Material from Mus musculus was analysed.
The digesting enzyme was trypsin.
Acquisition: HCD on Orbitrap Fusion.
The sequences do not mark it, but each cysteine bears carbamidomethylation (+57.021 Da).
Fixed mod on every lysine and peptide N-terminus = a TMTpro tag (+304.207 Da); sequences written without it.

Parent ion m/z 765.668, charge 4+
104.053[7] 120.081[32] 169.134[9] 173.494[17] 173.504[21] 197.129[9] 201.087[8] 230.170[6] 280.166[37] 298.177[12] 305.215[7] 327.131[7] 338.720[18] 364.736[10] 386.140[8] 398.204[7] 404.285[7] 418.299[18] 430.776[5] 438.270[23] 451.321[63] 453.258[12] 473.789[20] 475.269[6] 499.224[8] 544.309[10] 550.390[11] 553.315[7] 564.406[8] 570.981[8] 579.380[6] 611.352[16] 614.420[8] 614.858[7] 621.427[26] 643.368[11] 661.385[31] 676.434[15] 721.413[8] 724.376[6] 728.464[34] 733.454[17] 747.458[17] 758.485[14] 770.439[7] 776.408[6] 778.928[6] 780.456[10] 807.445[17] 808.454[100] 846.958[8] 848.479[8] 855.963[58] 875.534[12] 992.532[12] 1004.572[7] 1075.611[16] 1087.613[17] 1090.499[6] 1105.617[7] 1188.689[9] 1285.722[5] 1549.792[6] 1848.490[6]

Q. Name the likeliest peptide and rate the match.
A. VEGAFPVTMLPGDGVGPELMHAVK, probability 0.99

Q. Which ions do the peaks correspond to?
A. 104.053 (Imm-M) | 120.081 (Imm-F) | 169.134 (int(PV-CO)) | 197.129 (int(PV)) | 280.166 (int(PVT-H2O)) | 298.177 (int(PVT)) | 305.215 (intact tag) | 327.131 (int(PGDG)) | 404.285 (b1) | 451.321 (y1) | 550.390 (y2) | 570.981 (y14^3) | 614.858 (y8^2) | 621.427 (y3) | 643.368 (y9^2) | 661.385 (b4) | 721.413 (y11^2) | 758.485 (y4) | 778.928 (y12^2) | 780.456 (a5) | 807.445 (y13^2) | 808.454 (b5) | 846.958 (y14-H2O^2) | 855.963 (y14^2) | 1004.572 (b7) | 1087.613 (b8-H2O) | 1105.617 (b8) | 1285.722 (y9)

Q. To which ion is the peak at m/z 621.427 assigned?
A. m/z 621.427 is identified as y3, representing the last 3 residues (AVK), charge 1+.

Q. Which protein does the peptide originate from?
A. Isocitrate dehydrogenase [NAD] subunit, mitochondrial (Idh3b, Q91VA7), residues 44 to 67.